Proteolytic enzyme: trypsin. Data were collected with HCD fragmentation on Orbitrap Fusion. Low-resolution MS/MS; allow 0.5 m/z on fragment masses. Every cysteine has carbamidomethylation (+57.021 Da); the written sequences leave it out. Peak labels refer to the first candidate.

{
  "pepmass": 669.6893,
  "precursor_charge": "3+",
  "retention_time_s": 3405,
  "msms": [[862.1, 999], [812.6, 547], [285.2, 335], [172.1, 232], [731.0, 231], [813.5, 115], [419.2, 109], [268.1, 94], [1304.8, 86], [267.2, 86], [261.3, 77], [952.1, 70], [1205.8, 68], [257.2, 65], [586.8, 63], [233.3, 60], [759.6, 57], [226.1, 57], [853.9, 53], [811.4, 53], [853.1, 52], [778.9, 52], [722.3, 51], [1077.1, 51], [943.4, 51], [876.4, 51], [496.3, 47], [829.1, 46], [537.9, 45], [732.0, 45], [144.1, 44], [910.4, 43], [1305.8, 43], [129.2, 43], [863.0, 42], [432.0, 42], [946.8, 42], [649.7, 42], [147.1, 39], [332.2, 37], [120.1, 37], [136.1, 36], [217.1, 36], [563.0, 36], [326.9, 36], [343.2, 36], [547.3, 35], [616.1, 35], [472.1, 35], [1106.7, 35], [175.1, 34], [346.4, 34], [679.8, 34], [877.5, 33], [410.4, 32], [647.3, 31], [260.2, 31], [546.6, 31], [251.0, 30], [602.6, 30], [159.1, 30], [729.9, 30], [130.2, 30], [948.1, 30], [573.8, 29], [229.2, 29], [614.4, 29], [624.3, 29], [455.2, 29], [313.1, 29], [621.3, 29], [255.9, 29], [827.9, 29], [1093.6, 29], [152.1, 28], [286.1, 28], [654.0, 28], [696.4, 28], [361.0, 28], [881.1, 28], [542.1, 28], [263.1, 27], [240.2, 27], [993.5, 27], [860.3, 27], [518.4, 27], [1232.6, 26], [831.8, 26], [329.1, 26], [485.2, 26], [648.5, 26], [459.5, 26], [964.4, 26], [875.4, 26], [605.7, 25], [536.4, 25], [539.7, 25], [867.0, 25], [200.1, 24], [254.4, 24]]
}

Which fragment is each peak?
147.1 → y1 +K
261.3 → y2 +N
332.2 → y3 +A
419.2 → y4 +S
518.4 → y5 +V
731.0 → y14(2+)
812.6 → y15(2+) +Y
862.1 → y16(2+) +V
172.1 → b2 +NG
285.2 → b3 +I
547.3 → b5 +VY
876.4 → b8 +TLD
267.2 → b3-H2O
268.1 → b3-NH3
144.1 → a2
257.2 → a3
136.1 → immonium Y
877.5 → b8 13C

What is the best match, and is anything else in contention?
NGIVYTLDRTDGALVSANK (confident)

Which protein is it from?
Methanol dehydrogenase, alpha subunit (mxaF, A0A1P8QPB7), residues 359 to 377; number of other genes with the same peptide: 1.